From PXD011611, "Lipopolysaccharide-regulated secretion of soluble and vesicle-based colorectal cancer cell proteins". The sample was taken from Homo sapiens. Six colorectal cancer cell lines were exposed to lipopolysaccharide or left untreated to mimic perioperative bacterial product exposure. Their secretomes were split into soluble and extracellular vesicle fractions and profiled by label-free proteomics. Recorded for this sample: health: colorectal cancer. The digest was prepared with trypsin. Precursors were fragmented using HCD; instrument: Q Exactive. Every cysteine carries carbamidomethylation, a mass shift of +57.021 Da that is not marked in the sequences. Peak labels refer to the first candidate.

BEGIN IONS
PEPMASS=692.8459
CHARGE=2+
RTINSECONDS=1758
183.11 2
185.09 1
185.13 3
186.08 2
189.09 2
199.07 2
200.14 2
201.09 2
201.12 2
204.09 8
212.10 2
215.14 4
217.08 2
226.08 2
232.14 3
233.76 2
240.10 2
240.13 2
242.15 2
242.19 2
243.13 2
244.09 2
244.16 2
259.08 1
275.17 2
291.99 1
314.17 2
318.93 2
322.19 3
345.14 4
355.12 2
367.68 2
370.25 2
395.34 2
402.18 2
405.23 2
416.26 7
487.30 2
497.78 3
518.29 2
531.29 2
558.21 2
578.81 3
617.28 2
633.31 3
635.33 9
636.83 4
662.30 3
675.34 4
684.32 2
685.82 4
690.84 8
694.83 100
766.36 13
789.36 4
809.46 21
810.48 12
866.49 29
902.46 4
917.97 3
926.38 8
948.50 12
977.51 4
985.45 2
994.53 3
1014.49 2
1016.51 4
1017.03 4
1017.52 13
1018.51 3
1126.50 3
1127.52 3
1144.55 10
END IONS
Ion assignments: 232.14 y2 +GR | 416.26 y4 +AL | 487.30 y5 +A | 809.46 y9 | 405.23 y9²⁺ | 866.49 y10 +G | 497.78 y11²⁺ +Q | 977.51 y11-NH3 | 244.09 b3-H2O
Proposed peptide: SSSEQGPGPAAALGR (highly likely, 90%)
Modifications: none
Calculated monoisotopic mass: 1383.6743 Da
Mass error: +2.2 ppm
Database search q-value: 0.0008
Species: Homo sapiens
Observed mass: 1383.677 Da
Residues the ladder does not order: S1-E4, P7-A10, A12-L13, G14-R15